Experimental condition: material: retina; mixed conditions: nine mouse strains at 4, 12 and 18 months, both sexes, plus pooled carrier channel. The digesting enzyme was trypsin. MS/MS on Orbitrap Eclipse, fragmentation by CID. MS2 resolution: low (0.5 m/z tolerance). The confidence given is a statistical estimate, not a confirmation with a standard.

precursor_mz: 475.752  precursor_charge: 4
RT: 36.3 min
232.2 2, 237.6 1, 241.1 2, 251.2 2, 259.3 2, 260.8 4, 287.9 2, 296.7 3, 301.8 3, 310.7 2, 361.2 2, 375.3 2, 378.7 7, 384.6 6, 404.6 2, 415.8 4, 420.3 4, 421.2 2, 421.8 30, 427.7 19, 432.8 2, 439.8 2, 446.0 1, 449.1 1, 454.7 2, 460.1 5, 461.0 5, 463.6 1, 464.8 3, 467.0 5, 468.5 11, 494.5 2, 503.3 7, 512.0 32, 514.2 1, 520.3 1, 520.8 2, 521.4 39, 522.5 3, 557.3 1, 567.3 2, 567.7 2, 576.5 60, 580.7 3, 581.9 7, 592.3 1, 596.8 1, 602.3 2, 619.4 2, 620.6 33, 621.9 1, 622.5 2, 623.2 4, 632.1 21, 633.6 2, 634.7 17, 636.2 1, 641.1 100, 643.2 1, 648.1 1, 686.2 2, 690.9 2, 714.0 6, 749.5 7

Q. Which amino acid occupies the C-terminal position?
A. It is arginine (R).

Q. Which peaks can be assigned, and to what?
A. 232.2 (y(2) +GR), 432.8 (y(7)(2+)), 468.5 (y(8)(2+) +A), 512.0 (y(9)(2+) +S), 576.5 (y(10)(2+) +E), 641.1 (y(11)(2+) +E), 427.7 (y(11)(3+)), 420.3 (b(1) +[TMTpro]-D), 521.4 (b(2) +T), 620.6 (b(3) +V), 749.5 (b(4) +E), 714.0 (b(10)(2+)), 632.1 (y(11)-H2O(2+)), 421.8 (y(11)-H2O(3+)), 522.5 (b(2) M+1)

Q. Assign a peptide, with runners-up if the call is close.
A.
- [TMTpro]-DTVEESARPHLEGR (secure)

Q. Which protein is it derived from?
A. NADH:ubiquinone oxidoreductase core subunit V3 (Ndufv3, Q3U422), residues 385 to 398.

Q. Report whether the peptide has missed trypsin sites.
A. Count: 0.

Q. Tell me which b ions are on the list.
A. b1, b2, b3, b4 and b10.